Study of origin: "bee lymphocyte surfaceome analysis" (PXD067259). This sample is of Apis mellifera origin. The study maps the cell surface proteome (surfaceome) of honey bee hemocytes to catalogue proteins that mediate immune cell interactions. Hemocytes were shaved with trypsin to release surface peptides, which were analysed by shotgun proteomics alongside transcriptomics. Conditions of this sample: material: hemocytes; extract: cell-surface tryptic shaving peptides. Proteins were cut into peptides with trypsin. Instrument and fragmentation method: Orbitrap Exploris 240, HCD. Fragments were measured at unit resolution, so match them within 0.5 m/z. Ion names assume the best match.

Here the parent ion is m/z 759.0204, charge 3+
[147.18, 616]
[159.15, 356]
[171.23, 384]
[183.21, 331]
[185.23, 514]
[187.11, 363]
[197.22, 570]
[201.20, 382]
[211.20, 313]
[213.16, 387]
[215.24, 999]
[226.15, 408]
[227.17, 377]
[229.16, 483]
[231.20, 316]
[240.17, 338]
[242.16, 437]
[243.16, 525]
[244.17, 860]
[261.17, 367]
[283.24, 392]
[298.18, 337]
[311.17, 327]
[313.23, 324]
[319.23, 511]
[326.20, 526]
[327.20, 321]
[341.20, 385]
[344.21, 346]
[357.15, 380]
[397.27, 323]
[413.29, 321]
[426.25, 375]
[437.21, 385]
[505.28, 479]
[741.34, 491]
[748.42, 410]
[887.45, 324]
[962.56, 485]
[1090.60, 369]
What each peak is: 147.18 (y(1)) | 319.23 (y(3)) | 505.28 (y(4)) | 748.42 (y(6)) | 962.56 (y(8)) | 1090.60 (y(9)) | 243.16 (b(2)) | 344.21 (b(3)) | 326.20 (b(3)-H2O) | 215.24 (a(2)) | 159.15 (W immonium)
Interpretation: ELTENNNQELQDVNEWTAK
Probability correct: 90%
PTMs: none | Molecular formula: C95H147N27O38 | Calculated monoisotopic mass: 2274.0400 Da | Mass error: -0.3 ppm | Cleavages seen: 8 of 18 | Source protein: Farnesyl pyrophosphate synthase (551189, A0A7M7MSP5) | Position in protein: 86-104 | Taxon: Apis mellifera